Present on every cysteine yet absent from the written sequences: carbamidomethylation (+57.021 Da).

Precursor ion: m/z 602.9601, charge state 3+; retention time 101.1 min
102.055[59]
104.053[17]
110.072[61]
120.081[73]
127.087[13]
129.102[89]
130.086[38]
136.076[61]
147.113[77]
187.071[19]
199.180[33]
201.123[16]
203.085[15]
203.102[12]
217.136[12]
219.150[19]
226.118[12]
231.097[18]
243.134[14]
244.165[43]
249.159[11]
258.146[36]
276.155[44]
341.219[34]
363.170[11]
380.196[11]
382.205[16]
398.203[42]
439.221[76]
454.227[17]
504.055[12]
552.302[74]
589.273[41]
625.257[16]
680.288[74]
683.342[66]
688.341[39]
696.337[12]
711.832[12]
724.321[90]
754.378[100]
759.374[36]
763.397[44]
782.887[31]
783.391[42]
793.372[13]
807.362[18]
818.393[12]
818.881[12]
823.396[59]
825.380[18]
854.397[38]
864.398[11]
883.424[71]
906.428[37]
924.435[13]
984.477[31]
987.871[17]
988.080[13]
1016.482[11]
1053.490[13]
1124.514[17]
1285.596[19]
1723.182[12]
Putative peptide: VGDLHSDVTEAMLYEK, high, 99%
Modifications: none; Molecular formula: C78H123N19O28S; Theoretical neutral mass: 1805.8506 Da; Mass error: +4.4 ppm; Cleavages seen: 12 of 15; Organism: Homo sapiens; Measured neutral mass: 1805.858 Da; Order not shown by the fragments: G2-L4, S6-D7
Assignments: 754.378 (y6), 724.321 (b7), 129.102 (a2), 147.113 (y1), 439.221 (y3), 552.302 (y4), 883.424 (y7), 683.342 (y5), 110.072 (imm(H)), 136.076 (imm(Y)), 102.055 (imm(E)), 823.396 (b8), 276.155 (y2), 854.397 (y15^2), 130.086 (y1-NH3), 906.428 (b9-H2O), 759.374 (y13-H2O^2), 258.146 (y2-H2O), 984.477 (y8), 1285.596 (y11), 231.097 (internal TE), 1124.514 (b11), 104.053 (imm(M)), 201.123 (internal VT), 203.085 (internal AM), 924.435 (b9), 1053.490 (b10), 203.102 (internal TE-CO), 711.832 (y12^2)

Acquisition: Sample from Homo sapiens. The sample: method: Q Exactive, LC-MS/MS. The method of fragmentation was HCD.